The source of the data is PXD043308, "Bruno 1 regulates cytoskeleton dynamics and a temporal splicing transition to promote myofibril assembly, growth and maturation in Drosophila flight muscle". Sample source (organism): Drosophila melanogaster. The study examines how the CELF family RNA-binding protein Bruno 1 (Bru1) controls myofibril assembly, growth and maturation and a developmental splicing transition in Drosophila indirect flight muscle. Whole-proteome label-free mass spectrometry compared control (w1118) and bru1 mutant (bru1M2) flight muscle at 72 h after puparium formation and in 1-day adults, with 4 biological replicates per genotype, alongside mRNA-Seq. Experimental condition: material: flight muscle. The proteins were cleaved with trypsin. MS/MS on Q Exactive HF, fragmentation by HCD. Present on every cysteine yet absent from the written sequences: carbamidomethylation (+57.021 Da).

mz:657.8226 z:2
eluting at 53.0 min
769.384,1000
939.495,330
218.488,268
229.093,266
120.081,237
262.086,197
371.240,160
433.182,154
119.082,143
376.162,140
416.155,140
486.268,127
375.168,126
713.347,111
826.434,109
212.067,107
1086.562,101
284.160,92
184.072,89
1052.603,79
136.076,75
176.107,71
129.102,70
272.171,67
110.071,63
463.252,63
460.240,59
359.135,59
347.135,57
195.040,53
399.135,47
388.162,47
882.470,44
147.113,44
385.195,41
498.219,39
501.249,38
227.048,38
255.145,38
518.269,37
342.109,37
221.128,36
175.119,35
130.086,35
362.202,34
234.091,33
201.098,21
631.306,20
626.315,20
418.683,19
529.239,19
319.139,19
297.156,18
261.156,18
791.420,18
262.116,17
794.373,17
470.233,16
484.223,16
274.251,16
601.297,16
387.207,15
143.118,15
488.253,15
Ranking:
* NNFGIPADDVPR [strong]
Mods: none
Formula: C57H87N17O19
Error: -4.4 ppm
Backbone bonds with an ion: 9 of 11
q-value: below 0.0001
Protein: Fatty acid synthase (FASN3, Q7PLB8)
Protein positions: 429-440
Order not shown by the fragments: P6-A7
Peak identities:
769.384,1000 y7
939.495,330 y9
218.488,268 ?
229.093,266 b2
120.081,237 immonium F
262.086,197 ?
371.240,160 y3
433.182,154 b4
119.082,143 ?
376.162,140 b3
416.155,140 b4-NH3
486.268,127 y4
375.168,126 ?
713.347,111 ?
826.434,109 ?
212.067,107 b2-NH3
1086.562,101 y10
284.160,92 ?
184.072,89 ?
1052.603,79 ?
136.076,75 ?
176.107,71 ?
129.102,70 ?
272.171,67 y2
110.071,63 ?
463.252,63 ?
460.240,59 ?
359.135,59 b3-NH3
347.135,57 ?
195.040,53 ?
399.135,47 ?
388.162,47 ?
882.470,44 y8
147.113,44 ?
385.195,41 y7++
498.219,39 internal PADDV
501.249,38 ?
227.048,38 ?
255.145,38 y2-NH3
518.269,37 ?
342.109,37 ?
221.128,36 ?
175.119,35 y1
130.086,35 ?
362.202,34 ?
234.091,33 ?
201.098,21 a2
631.306,20 ?
626.315,20 ?
418.683,19 ?
529.239,19 b5-NH3
319.139,19 internal NFG
297.156,18 ?
261.156,18 ?
791.420,18 ?
262.116,17 ?
794.373,17 ?
470.233,16 ?
484.223,16 ?
274.251,16 ?
601.297,16 y5
387.207,15 ?
143.118,15 ?
488.253,15 ?